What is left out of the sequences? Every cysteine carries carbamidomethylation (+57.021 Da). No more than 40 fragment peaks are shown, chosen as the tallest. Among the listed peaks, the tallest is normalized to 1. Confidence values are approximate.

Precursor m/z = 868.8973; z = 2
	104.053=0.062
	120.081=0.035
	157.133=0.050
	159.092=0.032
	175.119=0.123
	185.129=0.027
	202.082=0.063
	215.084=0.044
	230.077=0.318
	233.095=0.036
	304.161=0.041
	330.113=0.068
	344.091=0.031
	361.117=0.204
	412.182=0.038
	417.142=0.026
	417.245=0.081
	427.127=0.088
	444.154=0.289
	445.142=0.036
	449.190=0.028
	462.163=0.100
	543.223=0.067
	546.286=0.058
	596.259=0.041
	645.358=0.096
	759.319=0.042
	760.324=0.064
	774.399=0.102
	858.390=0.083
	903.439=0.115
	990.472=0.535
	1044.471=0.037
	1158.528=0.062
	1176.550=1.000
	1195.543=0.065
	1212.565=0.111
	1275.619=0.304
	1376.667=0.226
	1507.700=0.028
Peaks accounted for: M immonium at 104.053, W immonium at 159.092, y1+ at 175.119, a2+ at 202.082, int MT-H2O at 215.084, b2+ at 230.077, int MT at 233.095, y2+ at 304.161, b3-NH3+ at 344.091, b3+ at 361.117, y3+ at 417.245, b4-H2O+ at 444.154, b4-NH3+ at 445.142, b4+ at 462.163, b5-H2O+ at 543.223, y4+ at 546.286, y5+ at 645.358, y6+ at 774.399, y7+ at 903.439, y8+ at 990.472, y9+ at 1176.550, y10+ at 1275.619, y11+ at 1376.667, y12+ at 1507.700
Top hit: NDMTVWSEEVEIER [high]
Modifications: none
Formula: C73H113N19O28S
Calculated mass: 1735.7723 Da
Precursor mass error: +4.4 ppm
Intensity explained: 82%
Bonds covered: 12 of 13
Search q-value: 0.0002
Precursor neutral mass: 1735.780 Da

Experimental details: The sample was digested using trypsin. For these measurements the instrument was Orbitrap Fusion Lumos.